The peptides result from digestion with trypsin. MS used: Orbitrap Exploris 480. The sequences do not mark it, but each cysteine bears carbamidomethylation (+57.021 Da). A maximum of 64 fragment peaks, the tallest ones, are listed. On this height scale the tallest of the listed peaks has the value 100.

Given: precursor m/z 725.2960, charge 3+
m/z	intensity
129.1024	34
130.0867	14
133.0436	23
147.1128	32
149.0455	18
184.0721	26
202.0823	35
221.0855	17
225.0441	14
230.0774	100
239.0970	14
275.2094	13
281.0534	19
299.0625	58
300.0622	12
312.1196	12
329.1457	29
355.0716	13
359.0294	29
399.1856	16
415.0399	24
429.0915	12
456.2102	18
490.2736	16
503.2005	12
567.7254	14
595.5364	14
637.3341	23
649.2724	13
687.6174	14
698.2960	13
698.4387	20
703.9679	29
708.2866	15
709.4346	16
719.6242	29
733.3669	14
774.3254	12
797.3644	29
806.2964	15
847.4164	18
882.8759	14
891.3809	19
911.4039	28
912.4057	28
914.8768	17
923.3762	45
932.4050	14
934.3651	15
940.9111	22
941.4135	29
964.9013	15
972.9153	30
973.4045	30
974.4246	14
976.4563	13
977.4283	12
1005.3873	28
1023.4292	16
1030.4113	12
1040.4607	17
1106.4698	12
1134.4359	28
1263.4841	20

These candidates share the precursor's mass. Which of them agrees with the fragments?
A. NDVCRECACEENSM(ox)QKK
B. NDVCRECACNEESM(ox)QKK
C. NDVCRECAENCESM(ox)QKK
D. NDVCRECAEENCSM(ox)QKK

Option D: NDVCRECAEENCSM(ox)QKK.

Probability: 0.99
Fragment matches: y1+ = 147.1128; y2+ = 275.2094; y5+ = 637.3341; y6+ = 797.3644; y6++ = 399.1856; y7+ = 911.4039; y7++ = 456.2102; y8+ = 1040.4607; y14++ = 923.3762; y15++ = 972.9153; y16++ = 1030.4113; b2+ = 230.0774; b3+ = 329.1457; b6+ = 774.3254; b7+ = 934.3651; b8+ = 1005.3873; b8++ = 503.2005; b9+ = 1134.4359; b9++ = 567.7254; b10+ = 1263.4841; y1-H2O+ = 129.1024; y1-NH3+ = 130.0867; y6-CH4SO+ = 733.3669; y7-CH4SO+ = 847.4164; y8-CH4SO+ = 976.4563; y8-NH3+ = 1023.4292; y14-CH4SO++ = 891.3809; y14-NH3++ = 914.8768; y15-CH4SO++ = 940.9111; b3-NH3+ = 312.1196; a2+ = 202.0823; precursor-CH4SO+++ = 703.9679; precursor-NH3+++ = 719.6242; imm(C(cam)) = 133.0436; y7+ iso1 = 912.4057; y15-CH4SO++ iso1 = 941.4135